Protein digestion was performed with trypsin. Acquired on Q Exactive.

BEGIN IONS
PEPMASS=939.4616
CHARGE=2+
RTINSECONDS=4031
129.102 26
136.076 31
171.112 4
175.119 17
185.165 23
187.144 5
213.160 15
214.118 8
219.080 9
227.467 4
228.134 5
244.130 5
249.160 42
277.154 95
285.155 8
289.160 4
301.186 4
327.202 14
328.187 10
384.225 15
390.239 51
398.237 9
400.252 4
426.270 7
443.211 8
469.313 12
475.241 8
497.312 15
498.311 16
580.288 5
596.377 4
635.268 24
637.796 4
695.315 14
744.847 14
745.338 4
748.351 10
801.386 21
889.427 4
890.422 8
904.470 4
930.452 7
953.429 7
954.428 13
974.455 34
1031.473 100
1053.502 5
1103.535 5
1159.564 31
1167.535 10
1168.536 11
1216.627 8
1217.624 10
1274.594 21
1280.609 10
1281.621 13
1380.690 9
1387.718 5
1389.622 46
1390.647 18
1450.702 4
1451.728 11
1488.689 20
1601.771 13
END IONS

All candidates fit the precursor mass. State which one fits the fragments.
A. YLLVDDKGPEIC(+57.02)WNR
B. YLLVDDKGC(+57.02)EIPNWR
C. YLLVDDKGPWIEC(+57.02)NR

Selected: A, YLLVDDKGPEIC(+57.02)WNR. Compare the matched b and y ions: 20 for A, 17 for B and 17 for C.

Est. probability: 0.99
Ion assignments: imm. Y at 136.076 | y1 at 175.119 | internal-DK at 244.130 | a2 at 249.160 | b2 at 277.154 | y2 at 289.160 | internal-LVD at 328.187 | b3 at 390.239 | internal-LVDD at 443.211 | y3 at 475.241 | y9^2 at 580.288 | y4 at 635.268 | y10^2 at 637.796 | y11^2 at 695.315 | y12^2 at 744.847 | y5 at 748.351 | y13^2 at 801.386 | b8 at 904.470 | precursor-18^2 at 930.452 | y7 at 974.455 | y8 at 1031.473 | y9 at 1159.564 | y10 at 1274.594 | y11 at 1389.622 | y12 at 1488.689 | y13 at 1601.771
Likely co-fragmented peptide: LVGGVAVINVGAATETEM(+15.99)K, charge 2, m/z 938.00; its peaks: b2 at 213.160 | b4 at 327.202 | b5 at 426.270 | b7 at 596.377 | y9 at 953.429